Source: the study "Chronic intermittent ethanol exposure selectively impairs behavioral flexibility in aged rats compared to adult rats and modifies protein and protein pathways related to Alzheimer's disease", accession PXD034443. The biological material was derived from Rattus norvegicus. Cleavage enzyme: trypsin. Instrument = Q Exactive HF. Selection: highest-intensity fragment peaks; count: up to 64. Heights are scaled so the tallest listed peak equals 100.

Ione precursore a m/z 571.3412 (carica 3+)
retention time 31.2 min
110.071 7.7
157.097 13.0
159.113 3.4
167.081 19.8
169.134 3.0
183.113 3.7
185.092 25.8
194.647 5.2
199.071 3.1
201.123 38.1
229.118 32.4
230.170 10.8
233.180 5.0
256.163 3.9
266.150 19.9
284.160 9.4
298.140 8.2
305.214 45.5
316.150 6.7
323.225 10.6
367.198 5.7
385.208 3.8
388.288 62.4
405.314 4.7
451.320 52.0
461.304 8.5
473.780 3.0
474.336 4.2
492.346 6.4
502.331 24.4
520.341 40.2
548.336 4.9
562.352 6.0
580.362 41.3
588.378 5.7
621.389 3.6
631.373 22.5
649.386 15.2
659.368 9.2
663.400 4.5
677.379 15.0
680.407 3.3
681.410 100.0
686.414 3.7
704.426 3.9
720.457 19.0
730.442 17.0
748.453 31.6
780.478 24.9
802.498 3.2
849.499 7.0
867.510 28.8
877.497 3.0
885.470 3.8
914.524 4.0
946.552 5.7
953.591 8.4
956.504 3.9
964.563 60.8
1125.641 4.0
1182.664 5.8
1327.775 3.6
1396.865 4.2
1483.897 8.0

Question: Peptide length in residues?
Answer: The peptide has 10 residues.

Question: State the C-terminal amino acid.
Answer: Lysine, K.

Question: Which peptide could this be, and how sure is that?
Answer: VESK[TMTpro]PSVTEK[TMTpro] (99%)

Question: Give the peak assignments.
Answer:
mz,ion
451.320,y1
580.362,y2
681.410,y3
780.478,y4
867.510,y5
964.563,y6
1396.865,y7
1483.897,y8
229.118,b2
316.150,b3
748.453,b4
562.352,y2-H2O
663.400,y3-H2O
849.499,y5-H2O
946.552,y6-H2O
473.780,y6-H2O++
298.140,b3-H2O
730.442,b4-H2O
914.524,b6-H2O
201.123,a2
720.457,a4
157.097,PS-CO internal
167.081,PS-H2O internal
185.092,PS internal
266.150,PSV-H2O internal
284.160,PSV internal
385.208,PSVT internal
492.346,SK[TMTpro]-CO internal
502.331,SK[TMTpro]-H2O internal
520.341,SK[TMTpro] internal
631.373,ESK[TMTpro]-H2O internal
649.386,ESK[TMTpro] internal
704.426,SK[TMTpro]PS internal
305.214,cleaved tag

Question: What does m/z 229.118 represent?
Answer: The ion b2 gives the peak at m/z 229.118; it corresponds to the first 2 residues (VE), charge 1+.